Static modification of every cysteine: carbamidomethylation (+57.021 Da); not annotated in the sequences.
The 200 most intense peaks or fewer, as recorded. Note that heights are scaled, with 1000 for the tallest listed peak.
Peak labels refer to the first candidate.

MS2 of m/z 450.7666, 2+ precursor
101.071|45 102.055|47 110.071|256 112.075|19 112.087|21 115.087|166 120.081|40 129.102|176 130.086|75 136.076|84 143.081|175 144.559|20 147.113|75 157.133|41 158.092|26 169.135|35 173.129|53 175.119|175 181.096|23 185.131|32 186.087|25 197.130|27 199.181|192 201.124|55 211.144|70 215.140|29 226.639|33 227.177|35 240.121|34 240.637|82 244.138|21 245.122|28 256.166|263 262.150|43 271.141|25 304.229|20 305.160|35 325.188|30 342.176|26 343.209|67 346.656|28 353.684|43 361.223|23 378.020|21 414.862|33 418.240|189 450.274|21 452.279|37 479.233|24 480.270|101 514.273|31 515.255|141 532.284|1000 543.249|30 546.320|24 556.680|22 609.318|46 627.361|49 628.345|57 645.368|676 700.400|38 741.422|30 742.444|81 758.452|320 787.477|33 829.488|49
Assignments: 175.12 is y_1; 262.15 is y_2; 361.22 is y_3; 418.24 is y_4; 532.28 is y_5; 645.37 is y_6; 758.45 is y_7; 829.49 is y_8; 143.08 is b_2; 256.17 is b_3; 158.09 is y_1-NH3; 244.14 is y_2-H2O; 245.12 is y_2-NH3; 343.21 is y_3-H2O; 514.27 is y_5-H2O; 515.26 is y_5-NH3; 627.36 is y_6-H2O; 628.35 is y_6-NH3; 741.42 is y_7-NH3; 115.09 is a_2; 199.18 is int. LI-CO; 227.18 is int. LI; 271.14 is int. NGV; 112.09 is R-NH3 immonium
Candidate: AALINGVSR 99%
Share of listed intensity explained: 65% | Cleavages seen: 8 of 8 | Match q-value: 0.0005 | Protein match: ATP synthase subunit 9, mitochondrial (OLI1, P61829) | Location: 31-39 | Taxon: Saccharomyces cerevisiae

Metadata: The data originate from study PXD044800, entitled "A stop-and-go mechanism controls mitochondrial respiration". This sample is of Saccharomyces cerevisiae origin. The sample: material: mitochondria. Protease for the digest: trypsin. MS/MS acquired on Orbitrap Exploris 480.